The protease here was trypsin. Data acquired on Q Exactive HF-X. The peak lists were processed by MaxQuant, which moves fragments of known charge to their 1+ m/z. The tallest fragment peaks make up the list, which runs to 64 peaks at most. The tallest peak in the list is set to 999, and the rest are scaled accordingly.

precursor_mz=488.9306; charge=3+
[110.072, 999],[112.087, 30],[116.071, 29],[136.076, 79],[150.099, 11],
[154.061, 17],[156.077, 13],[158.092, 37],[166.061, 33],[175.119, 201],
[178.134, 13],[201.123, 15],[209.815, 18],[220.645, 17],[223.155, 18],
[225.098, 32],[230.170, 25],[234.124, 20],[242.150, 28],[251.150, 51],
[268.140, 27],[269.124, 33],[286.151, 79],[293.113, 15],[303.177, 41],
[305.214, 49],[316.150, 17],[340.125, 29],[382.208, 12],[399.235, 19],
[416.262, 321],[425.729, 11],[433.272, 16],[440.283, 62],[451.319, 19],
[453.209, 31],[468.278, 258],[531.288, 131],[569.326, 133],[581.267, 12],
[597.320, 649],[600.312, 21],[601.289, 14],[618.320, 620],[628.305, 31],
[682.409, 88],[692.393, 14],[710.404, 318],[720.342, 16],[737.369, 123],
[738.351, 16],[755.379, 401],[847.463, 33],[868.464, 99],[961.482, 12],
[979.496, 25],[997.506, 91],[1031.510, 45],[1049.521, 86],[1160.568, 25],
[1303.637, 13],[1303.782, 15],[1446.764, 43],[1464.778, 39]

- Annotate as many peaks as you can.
  - immonium H, 110.072
- immonium R-NH3, 112.087
- immonium Y, 136.076
- y1-NH3, 158.092
- y1, 175.119
- int(LH-CO), 223.155
- int(HS), 225.098
- int(IQ), 242.150
- int(LH), 251.150
- y2-NH3, 286.151
- y2, 303.177
- cleaved tag, 305.214
- int(SDI), 316.150
- int(HSD), 340.125
- y3-NH3, 399.235
- y3, 416.262
- y7-H2O²⁺, 425.729
- a1, 440.283
- int(LHSD), 453.209
- b1, 468.278
- y4, 531.288
- a2, 569.326
- b2, 597.320
- y5-H2O, 600.312
- y5-NH3, 601.289
- y5, 618.320
- a3, 682.409
- b3-H2O, 692.393
- b3, 710.404
- y6-H2O, 737.369
- y6-NH3, 738.351
- y6, 755.379
- b4, 847.463
- y7, 868.464
- y8-H2O, 979.496
- y8, 997.506
- b6-H2O, 1031.510
- b6, 1049.521
- parent, 1464.778

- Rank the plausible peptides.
  (+304.21)-YELHSDIQR
Est. probability: 99%

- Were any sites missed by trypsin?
  There are none.

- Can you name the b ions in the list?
  b1, b2, b3, b4 and b6.